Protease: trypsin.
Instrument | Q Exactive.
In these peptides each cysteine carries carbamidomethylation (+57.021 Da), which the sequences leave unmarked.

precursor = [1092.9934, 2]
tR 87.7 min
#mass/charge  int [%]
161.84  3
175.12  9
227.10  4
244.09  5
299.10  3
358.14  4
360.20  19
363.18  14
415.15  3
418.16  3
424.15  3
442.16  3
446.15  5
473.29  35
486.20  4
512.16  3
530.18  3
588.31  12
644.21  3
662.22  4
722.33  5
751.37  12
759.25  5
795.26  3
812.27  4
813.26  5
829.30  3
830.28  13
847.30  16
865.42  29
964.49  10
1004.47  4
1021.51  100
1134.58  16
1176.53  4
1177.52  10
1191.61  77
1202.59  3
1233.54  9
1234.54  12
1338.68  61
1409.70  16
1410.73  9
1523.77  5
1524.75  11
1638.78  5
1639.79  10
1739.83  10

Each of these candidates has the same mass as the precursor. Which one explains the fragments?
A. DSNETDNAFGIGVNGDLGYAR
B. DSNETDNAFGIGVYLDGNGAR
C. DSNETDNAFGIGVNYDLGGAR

DSNETDNAFGIGVNYDLGGAR, labeled C.

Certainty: secure
What each peak is: 1021.51 y10+, 1191.61 y12+, 1338.68 y13+, 473.29 y5+, 865.42 y8+, 360.20 y4+, 1134.58 y11+, 847.30 b8+, 1409.70 y14+, 830.28 b8-NH3+, 588.31 y6+, 751.37 y7+, 964.49 y9+, 1739.83 y17+, 1639.79 y16+ iso1, 175.12 y1+, 244.09 NE internal, 1638.78 y16+, 759.25 b7-NH3+, 446.15 b4+, 1523.77 y15+, 662.22 b6+, 1004.47 y10-NH3+, 644.21 b6-H2O+, 829.30 b8-H2O+, 530.18 b5-NH3+, 299.10 b3-H2O+